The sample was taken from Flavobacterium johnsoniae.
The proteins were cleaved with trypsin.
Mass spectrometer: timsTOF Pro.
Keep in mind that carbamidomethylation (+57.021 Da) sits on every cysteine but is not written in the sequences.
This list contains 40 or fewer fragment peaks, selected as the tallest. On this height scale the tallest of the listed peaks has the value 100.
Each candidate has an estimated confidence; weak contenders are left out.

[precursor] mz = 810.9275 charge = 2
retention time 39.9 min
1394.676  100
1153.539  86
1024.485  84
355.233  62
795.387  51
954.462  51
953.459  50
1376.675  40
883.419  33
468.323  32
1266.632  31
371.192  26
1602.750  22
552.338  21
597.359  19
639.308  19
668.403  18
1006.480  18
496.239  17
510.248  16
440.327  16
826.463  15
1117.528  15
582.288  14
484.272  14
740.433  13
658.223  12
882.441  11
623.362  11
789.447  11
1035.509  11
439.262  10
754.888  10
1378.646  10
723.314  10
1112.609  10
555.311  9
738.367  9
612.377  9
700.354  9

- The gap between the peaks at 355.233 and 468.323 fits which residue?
  Subtraction gives 113.090, which matches the residue mass of leucine or isoleucine (L/I) (113.084).

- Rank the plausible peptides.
  LLQIEAASGVEFSEK (0.99)

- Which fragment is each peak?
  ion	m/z
b(3)	355.233
int QIE	371.192
b(4)	468.323
y(4)	510.248
b(5)	597.359
y(5)	639.308
b(6)	668.403
y(6)	738.367
y(7)	795.387
b(8)	826.463
y(9)	953.459
y(9) iso1	954.462
y(10)-H2O	1006.480
y(10)	1024.485
y(11)	1153.539
y(12)	1266.632
y(13)-H2O	1376.675
y(13)	1394.676

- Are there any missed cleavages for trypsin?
  None.